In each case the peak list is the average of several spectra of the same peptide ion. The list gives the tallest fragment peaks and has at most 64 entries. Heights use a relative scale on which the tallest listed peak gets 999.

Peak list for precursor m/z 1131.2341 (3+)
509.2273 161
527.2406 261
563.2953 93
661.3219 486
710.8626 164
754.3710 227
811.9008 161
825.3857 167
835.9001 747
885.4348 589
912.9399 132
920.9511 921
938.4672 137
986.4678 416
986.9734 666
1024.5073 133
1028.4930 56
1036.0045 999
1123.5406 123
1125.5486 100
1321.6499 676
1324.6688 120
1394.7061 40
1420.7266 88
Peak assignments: 509.23 b(6)-H2O, 527.24 b(6), 563.30 y(5), 661.32 y(12)²⁺, 710.86 y(13)²⁺, 811.90 y(15)²⁺, 825.39 y(7), 938.47 y(8), 1024.51 b(11), 1123.54 y(10), 1125.55 parent-NH3³⁺, 1321.65 y(12), 1420.73 y(13)
Best candidate: VGEGPSPPVGFQVAANYVAMVPTGQIFDSSLEK
Posterior probability: 90%
Modifications: none; Chemical formula: C153H235N37O48S; Monoisotopic mass: 3390.6806 Da; Matched intensity: 36%; Stretches of unproven order: V1-S6, P7-F11, Q12-V18, A19-M20, P22-T23, G24-Q25, F27-D28, S29-K33

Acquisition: In terms of species, the sample is from Zea mays. Frag. method: CID.